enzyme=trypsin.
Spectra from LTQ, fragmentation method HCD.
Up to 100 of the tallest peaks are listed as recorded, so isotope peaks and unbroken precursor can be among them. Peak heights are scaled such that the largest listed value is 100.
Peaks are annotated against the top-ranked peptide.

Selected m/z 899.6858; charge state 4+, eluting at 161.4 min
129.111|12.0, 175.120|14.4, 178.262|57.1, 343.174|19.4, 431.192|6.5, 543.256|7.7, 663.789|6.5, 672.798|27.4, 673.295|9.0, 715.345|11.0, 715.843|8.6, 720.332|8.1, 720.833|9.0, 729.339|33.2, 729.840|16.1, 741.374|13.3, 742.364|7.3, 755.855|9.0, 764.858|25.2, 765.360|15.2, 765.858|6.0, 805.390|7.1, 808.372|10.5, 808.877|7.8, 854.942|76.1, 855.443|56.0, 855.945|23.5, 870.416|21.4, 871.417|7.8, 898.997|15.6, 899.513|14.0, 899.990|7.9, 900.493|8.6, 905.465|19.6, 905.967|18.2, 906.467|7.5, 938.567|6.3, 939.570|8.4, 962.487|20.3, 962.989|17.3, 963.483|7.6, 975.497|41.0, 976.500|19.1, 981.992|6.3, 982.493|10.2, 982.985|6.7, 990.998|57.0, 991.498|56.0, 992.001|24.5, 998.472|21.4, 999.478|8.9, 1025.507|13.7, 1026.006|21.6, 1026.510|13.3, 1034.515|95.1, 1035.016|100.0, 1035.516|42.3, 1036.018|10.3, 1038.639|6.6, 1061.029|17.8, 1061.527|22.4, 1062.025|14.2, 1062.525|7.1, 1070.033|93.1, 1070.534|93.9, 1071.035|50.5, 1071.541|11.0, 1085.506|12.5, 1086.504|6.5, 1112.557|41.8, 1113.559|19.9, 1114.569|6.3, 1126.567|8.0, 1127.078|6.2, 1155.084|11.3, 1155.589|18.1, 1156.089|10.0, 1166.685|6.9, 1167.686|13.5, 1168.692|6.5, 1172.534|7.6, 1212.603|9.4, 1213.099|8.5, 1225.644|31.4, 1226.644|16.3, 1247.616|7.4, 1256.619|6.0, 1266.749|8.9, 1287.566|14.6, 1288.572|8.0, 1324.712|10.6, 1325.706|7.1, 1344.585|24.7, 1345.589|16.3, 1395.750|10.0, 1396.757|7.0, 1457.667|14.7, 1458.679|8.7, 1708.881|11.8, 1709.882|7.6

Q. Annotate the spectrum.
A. 175.120 y1, 805.390 y6, 975.497 y8, 1112.557 y9, 1225.644 y10, 1324.712 y11, 1395.750 y12, 1708.881 y15, 854.942 y15^2, 905.465 y16^2, 962.487 y17^2, 990.998 y18^2, 1034.515 y19^2, 1070.033 y20^2, 1126.567 y21^2, 1155.084 y22^2, 1212.603 y23^2, 343.174 b3, 741.374 b7, 870.416 b8, 998.472 b9, 1085.506 b10, 543.256 b10^2, 1172.534 b11, 1287.566 b12, 1344.585 b13, 672.798 b13^2, 1457.667 b14, 729.339 b14^2, 764.858 b15^2, 808.372 b16^2, 981.992 y18-H2O^2, 982.493 y18-NH3^2, 1025.507 y19-H2O^2, 1026.006 y19-NH3^2, 1061.029 y20-H2O^2, 663.789 b13-H2O^2, 720.332 b14-H2O^2, 720.833 b14-NH3^2, 755.855 b15-H2O^2, 431.192 internal PGFE, 673.295 b13^2 M+1, 729.840 b14^2 M+1, 765.360 b15^2 M+1, 765.858 b15^2 M+2, 808.877 b16^2 M+1, 855.443 y15^2 M+1, 855.945 y15^2 M+2, 871.417 b8 M+1, 905.967 y16^2 M+1, 906.467 y16^2 M+2, 962.989 y17^2 M+1, 963.483 y17^2 M+2, 976.500 y8 M+1, 991.498 y18^2 M+1, 992.001 y18^2 M+2, 999.478 b9 M+1, 1026.510 y19-NH3^2 M+1, 1035.016 y19^2 M+1, 1035.516 y19^2 M+2, 1036.018 y19^2 M+3, 1061.527 y20-H2O^2 M+1, 1062.025 y20-H2O^2 M+2, 1062.525 y20-H2O^2 M+3, 1070.534 y20^2 M+1, 1071.035 y20^2 M+2, 1071.541 y20^2 M+3, 1086.504 b10 M+1, 1113.559 y9 M+1, 1114.569 y9 M+2, 1127.078 y21^2 M+1, 1155.589 y22^2 M+1, 1156.089 y22^2 M+2, 1213.099 y23^2 M+1, 1226.644 y10 M+1, 1288.572 b12 M+1, 1325.706 y11 M+1, 1345.589 b13 M+1, 1396.757 y12 M+1, 1458.679 b14 M+1, 1709.882 y15 M+1

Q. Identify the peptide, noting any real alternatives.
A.
- GERPPGFEQSSDGLASGNTPSEAVLHGLC(+57.02)ELVER, 99%

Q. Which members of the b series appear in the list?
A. b3, b7, b8, b9, b10, b11, b12, b13, b14, b15 and b16.

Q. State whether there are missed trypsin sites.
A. No missed sites.

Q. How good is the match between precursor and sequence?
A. Calc. m/z 899.6825, error +3.7 ppm.

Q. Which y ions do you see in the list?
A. y1, y6, y8, y9, y10, y11, y12, y15, y16, y17, y18, y19, y20, y21, y22 and y23.